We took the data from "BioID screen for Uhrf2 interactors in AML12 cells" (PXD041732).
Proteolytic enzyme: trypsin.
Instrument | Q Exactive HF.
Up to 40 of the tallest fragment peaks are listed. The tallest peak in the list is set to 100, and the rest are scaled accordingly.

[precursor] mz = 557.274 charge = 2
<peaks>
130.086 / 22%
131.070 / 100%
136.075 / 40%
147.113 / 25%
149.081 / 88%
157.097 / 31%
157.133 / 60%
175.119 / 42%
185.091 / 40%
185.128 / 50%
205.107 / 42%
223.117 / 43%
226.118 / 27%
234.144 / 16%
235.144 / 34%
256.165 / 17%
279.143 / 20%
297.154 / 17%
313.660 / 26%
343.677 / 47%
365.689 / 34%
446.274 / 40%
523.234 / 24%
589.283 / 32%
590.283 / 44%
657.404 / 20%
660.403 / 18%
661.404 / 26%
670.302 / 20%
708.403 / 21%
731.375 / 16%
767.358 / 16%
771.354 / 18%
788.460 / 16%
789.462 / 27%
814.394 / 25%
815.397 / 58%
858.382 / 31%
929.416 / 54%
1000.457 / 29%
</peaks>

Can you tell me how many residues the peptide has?
11 amino acid residues.

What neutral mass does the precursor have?
1112.533 Da, calculated as (m/z − 1.00728) × 2.

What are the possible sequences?
1) IAASTFSSDSK | 99%

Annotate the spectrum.
157.133 -> a2; 929.416 -> y9; 185.128 -> b2; 858.382 -> y8; 1000.457 -> y10; 147.113 -> y1; 523.234 -> y5; 130.086 -> y1-NH3; 670.302 -> y6; 771.354 -> y7; 256.165 -> b3; 234.144 -> y2

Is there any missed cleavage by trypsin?
It has none.

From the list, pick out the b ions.
b2 and b3.